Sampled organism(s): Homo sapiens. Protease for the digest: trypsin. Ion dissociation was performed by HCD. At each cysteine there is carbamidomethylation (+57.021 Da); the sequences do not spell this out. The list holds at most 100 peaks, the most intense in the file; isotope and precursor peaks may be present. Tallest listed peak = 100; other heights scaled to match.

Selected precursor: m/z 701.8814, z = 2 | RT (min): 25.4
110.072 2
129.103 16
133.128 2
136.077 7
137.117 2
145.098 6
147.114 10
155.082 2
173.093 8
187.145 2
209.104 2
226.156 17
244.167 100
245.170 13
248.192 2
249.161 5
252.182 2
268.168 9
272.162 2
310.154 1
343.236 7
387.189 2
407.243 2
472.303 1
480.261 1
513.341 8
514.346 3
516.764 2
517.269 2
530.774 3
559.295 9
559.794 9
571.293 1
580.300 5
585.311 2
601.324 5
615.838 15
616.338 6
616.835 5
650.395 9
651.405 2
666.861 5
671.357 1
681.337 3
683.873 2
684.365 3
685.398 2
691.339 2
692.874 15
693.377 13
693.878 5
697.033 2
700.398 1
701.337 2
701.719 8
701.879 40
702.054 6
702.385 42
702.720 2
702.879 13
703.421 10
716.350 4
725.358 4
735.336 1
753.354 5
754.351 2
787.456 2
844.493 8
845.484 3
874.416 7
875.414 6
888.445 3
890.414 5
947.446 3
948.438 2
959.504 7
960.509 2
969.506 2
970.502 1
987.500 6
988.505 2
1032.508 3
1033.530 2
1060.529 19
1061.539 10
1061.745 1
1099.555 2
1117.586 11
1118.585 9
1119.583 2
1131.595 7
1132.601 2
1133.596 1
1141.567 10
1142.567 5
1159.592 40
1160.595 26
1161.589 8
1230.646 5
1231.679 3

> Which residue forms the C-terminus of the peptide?
Lysine [K].

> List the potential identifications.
{"ATLGTN(+0.98)GHHGLVPK": 0.99}

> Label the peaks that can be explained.
imm(H): 110.07
y1-H2O: 129.10
a2: 145.10
y1: 147.11
b2-H2O: 155.08
b2: 173.09
y2-H2O: 226.16
y2: 244.17
y2 13C: 245.17
b3-H2O: 268.17
internal TLG: 272.16
y3: 343.24
internal LGTN(+0.98): 387.19
internal HGLV: 407.24
y9++: 480.26
y5: 513.34
y5 13C: 514.35
y10++: 530.77
y11++: 559.30
y11++ 13C: 559.79
b12-H2O++: 571.29
b12++: 580.30
y12++: 615.84
y12++ 13C: 616.34
y12++ 13C2: 616.84
y6: 650.40
y6 13C: 651.41
p-H2O++: 692.87
p-H2O++ 13C: 693.38
p-H2O++ 13C2: 693.88
p++: 701.88
p++ 13C: 702.39
a8: 725.36
b8-H2O: 735.34
b8: 753.35
b8 13C: 754.35
y7: 787.46
y8: 844.49
b9: 890.41
b10: 947.45
y9: 959.50
y9 13C: 960.51
b11: 1060.53
b11 13C: 1061.54
y11-H2O: 1099.56
y11: 1117.59
y11 13C: 1118.59
y11 13C2: 1119.58
a12: 1131.60
a12 13C: 1132.60
a12 13C2: 1133.60
b12-H2O: 1141.57
b12-H2O 13C: 1142.57
b12: 1159.59
b12 13C: 1160.60
b12 13C2: 1161.59
y12: 1230.65